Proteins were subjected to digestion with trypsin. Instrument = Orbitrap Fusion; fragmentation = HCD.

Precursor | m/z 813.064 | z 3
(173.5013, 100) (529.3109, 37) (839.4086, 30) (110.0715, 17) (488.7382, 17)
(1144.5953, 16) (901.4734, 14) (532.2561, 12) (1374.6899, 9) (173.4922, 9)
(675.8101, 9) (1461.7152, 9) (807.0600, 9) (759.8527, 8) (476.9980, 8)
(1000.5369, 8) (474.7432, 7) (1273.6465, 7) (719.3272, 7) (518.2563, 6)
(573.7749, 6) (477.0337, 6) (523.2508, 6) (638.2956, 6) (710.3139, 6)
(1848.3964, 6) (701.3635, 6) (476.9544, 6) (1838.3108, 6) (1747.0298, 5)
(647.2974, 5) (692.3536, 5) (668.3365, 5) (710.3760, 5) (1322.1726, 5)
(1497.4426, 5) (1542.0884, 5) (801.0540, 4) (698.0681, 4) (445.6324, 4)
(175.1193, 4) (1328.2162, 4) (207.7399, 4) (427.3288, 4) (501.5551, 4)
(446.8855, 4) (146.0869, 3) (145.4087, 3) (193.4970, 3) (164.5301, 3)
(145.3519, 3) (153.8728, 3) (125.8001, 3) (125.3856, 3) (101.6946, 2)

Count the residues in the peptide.
It has 22 residues.

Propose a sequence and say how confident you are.
[+304.2071]-SSSGSEHSTEGSVSLGDGPLSR [99%]

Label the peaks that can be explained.
immonium H 110.07
y1 175.12
b7^2+ 488.74
b8-H2O^2+ 523.25
y5 529.31
b8^2+ 532.26
b9-H2O^2+ 573.77
b10-H2O^2+ 638.30
b10^2+ 647.30
b11^2+ 675.81
b5-H2O 692.35
y7 701.36
b12-H2O^2+ 710.31
b5 710.38
b12^2+ 719.33
b13-H2O^2+ 759.85
p-H2O^3+ 807.06
b6 839.41
y9 901.47
y10 1000.54
y12 1144.60
y13 1273.65
y14 1374.69
y15 1461.72

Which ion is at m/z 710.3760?
The identity of the m/z 710.3760 peak is b5: the first 5 residues (SSSGS), charge 1+.

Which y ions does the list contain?
y1, y5, y7, y9, y10, y12, y13, y14 and y15.

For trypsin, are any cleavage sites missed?
No missed cleavages.